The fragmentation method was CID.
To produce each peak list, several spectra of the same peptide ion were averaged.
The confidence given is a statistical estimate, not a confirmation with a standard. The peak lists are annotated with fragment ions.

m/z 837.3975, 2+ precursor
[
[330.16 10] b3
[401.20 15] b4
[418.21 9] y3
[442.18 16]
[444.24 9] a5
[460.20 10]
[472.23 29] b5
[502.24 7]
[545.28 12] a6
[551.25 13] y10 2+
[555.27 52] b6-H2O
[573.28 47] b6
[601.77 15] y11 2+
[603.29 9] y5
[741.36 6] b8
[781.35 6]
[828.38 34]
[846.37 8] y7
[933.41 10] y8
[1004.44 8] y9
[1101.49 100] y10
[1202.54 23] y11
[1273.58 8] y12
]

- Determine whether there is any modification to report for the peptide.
  The answer is no.

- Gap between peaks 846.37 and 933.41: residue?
  Gap 87.04: serine (S), residue mass 87.03.

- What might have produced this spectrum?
  ITDAATPASNEGQGWR
ID confidence: 0.99

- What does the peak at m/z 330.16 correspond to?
  m/z 330.16 is due to b3, that is, the first 3 residues (ITD), charge 1+.

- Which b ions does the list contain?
  b3, b4, b5, b6 and b8.